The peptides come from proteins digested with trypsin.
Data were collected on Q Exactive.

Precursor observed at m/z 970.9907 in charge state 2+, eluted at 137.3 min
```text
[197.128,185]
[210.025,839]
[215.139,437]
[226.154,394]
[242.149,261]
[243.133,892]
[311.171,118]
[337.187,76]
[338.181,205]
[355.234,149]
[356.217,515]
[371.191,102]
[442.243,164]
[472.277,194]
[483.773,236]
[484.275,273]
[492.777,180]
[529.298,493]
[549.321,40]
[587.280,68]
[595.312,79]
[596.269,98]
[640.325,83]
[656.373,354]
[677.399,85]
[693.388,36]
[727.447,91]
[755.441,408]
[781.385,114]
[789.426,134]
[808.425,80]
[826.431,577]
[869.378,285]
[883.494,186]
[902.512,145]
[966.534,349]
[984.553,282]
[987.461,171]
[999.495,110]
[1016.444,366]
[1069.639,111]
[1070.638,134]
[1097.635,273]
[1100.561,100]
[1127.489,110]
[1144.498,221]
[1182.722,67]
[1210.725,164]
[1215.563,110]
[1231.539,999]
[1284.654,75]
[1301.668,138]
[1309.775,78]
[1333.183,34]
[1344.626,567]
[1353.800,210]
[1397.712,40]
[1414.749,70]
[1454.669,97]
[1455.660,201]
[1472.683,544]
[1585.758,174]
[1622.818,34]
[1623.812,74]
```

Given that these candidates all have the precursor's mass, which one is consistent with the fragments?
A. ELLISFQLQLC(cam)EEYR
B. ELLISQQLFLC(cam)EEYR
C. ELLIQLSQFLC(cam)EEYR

Final answer: C, ELLIQLSQFLC(cam)EEYR.

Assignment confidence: 98%
Assignments: 338.181 = y(2), 596.269 = y(4), 869.378 = y(6), 1016.444 = y(7), 1144.498 = y(8), 1231.539 = y(9), 1344.626 = y(10), 1472.683 = y(11), 1585.758 = y(12), 243.133 = b(2), 356.217 = b(3), 1127.489 = y(8)-NH3, 1454.669 = y(11)-H2O, 1455.660 = y(11)-NH3, 215.139 = a(2), 355.234 = internal LIQ